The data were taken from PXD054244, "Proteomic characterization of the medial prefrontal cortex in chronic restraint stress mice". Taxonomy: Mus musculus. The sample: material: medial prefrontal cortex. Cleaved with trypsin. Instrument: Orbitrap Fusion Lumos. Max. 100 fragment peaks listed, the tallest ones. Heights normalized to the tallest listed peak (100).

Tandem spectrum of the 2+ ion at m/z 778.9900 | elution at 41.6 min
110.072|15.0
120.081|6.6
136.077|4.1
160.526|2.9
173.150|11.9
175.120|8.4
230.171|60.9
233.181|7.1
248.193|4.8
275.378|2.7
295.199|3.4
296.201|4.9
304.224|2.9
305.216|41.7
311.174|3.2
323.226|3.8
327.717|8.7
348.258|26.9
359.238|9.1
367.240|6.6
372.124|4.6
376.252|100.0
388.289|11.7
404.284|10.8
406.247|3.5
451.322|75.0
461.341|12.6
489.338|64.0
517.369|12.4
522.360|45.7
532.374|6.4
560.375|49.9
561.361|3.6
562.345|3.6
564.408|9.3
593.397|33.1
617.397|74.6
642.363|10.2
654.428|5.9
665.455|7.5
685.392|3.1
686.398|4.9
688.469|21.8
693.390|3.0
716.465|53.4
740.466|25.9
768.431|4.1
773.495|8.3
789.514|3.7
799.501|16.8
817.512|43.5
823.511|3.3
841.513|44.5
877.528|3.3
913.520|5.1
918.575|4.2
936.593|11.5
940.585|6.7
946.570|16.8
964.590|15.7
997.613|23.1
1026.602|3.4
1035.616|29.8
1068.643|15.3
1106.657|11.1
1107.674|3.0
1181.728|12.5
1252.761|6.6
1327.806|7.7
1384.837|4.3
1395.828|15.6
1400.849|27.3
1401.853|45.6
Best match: [+304.2071]-ALAGVTFAAK[+304.2071]
P(correct): 0.99
Elemental formula: C60[13C]14H123N13[15N]4O18; Theoretical neutral mass: 1555.9583 Da; Precursor error: +4.6 ppm; Bonds covered: 9 of 9; Species: Mus musculus; Measured neutral mass: 1555.965 Da
Ion assignments: Imm-F at 120.081, cleaved tag at 305.216, a1 at 348.258, b1 at 376.252, y1 at 451.322, a2 at 461.341, b2 at 489.338, y2 at 522.360, b3 at 560.375, y3 at 593.397, b4 at 617.397, a5 at 688.469, b5 at 716.465, y4 at 740.466, a6 at 789.514, b6-H2O at 799.501, b6 at 817.512, y5-H2O at 823.511, y5 at 841.513, a7 at 936.593, y6 at 940.585, b7-H2O at 946.570, b7 at 964.590, y7 at 997.613, b8 at 1035.616, y8 at 1068.643, b9 at 1106.657, y9 at 1181.728